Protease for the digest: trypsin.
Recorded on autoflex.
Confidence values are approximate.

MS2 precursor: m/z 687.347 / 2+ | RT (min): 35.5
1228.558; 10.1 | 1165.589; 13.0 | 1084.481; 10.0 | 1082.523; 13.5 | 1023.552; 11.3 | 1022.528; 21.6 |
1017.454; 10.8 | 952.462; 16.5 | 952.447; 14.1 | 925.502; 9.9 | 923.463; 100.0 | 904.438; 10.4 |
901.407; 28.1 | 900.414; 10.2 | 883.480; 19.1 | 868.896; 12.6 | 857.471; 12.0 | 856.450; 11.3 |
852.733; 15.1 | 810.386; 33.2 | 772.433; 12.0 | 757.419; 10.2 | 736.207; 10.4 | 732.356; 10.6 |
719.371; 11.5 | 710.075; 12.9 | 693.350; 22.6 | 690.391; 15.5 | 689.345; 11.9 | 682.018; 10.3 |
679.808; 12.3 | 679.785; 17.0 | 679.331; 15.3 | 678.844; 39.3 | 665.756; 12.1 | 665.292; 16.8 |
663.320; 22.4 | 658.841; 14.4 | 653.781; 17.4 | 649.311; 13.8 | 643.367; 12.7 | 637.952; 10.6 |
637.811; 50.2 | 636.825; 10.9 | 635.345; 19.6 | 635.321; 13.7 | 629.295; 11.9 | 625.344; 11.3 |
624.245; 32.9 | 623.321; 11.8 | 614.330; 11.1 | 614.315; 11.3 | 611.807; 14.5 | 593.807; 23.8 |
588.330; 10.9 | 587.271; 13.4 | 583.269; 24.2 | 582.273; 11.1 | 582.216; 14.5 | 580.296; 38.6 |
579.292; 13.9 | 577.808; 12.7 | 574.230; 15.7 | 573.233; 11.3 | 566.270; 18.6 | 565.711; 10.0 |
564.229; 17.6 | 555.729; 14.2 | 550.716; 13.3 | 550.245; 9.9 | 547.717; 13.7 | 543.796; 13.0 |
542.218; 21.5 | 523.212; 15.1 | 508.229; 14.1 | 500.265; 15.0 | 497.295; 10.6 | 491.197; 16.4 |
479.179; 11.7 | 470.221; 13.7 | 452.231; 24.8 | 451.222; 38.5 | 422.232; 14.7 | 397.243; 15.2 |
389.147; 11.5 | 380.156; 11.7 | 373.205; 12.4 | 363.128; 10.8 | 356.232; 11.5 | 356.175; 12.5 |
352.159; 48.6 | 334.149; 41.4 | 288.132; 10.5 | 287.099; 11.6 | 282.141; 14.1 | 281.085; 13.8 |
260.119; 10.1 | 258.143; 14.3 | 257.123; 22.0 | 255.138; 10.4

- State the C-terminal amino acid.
  It is lysine (K).

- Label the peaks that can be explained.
  422.232 = y3 +FQK, 582.273 = y4 +C[+57.0215], 810.386 = y6 +EV, 923.463 = y7 +I, 1022.528 = y8 +V, 580.296 = y9 2+ +H, 637.811 = y10 2+ +D, 352.159 = b3 +VDH, 451.222 = b4 +V, 693.350 = b6 +IE, 952.462 = b8 +VC[+57.0215], 258.143 = y2-NH3, 629.295 = y10-NH3 2+, 334.149 = b3-H2O, 678.844 = precursor-NH3 2+, 389.147 = internal EVC[+57.0215]

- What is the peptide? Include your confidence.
  - VDHVIEVC[+57.0215]FQK (very strong)

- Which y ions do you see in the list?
  y3, y4, y6, y7, y8, y9 and y10.

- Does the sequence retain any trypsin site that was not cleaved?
  Missed cleavages: none.